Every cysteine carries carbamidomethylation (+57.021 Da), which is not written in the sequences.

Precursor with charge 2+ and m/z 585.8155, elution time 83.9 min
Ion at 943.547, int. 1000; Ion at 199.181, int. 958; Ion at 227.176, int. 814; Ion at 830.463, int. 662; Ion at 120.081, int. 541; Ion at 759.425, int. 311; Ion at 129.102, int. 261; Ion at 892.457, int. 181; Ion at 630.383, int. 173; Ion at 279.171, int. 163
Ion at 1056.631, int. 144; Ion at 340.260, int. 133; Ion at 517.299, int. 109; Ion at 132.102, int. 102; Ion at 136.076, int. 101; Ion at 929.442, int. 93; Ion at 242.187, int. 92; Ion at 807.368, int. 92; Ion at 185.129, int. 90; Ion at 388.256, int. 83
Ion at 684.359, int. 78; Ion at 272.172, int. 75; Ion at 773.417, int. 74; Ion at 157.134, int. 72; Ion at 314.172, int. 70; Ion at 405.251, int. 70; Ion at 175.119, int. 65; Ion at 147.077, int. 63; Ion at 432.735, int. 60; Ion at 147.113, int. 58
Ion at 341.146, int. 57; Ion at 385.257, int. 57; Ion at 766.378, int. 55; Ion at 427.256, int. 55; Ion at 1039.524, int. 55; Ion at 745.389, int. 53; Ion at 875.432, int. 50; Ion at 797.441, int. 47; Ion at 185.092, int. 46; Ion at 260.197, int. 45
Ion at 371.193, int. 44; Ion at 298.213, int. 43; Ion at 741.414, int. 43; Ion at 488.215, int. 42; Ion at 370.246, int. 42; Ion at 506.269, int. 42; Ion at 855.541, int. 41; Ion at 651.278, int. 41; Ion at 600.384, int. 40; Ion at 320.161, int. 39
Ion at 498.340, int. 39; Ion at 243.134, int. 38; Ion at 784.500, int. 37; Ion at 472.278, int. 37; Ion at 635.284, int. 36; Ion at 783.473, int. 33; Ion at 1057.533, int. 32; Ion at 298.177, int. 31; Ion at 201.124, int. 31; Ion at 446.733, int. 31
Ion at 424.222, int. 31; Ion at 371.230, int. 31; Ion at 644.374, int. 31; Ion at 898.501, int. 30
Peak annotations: 120.081 = immonium F, 132.102 = y1, 136.076 = immonium Y, 242.187 = b2, 279.171 = y2, 405.251 = b3, 446.733 = b7^2+, 745.389 = b6, 766.378 = y6, 875.432 = b7-NH3, 892.457 = b7, 929.442 = y7, 1039.524 = b8, 1057.533 = y8
ID: IKYPENFFL
Confidence in the match: 85%
Molecular formula: C59H83N11O14 | Matched intensity: 20% | Backbone bonds with an ion: 6 of 8 | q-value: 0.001 | Peptide ends: one end was not made by the enzyme | Order not fixed by the main ion series: P4-N6

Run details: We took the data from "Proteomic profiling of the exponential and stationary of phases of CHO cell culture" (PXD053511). Sample from Cricetulus griseus. A non-antibody-producing CHO-K1GS cell line was grown in shake flasks to compare the proteome of exponential and stationary growth phases. Cells were harvested at 96 h (exponential, n = 4 flasks) and at 168 h (stationary, n = 4 flasks) after seeding. Conditions of this sample: strain: CHO-K1GS (non-antibody producing); material: cell pellet; medium: CD FortiCHO with 4 mM L-glutamine; treatment: cycloheximide before harvest; dose: 100 µg/ml for 5 min; time: 96 h (exponential phase). Proteolysis was carried out with trypsin. Fragmentation by HCD; spectra measured on Orbitrap Eclipse.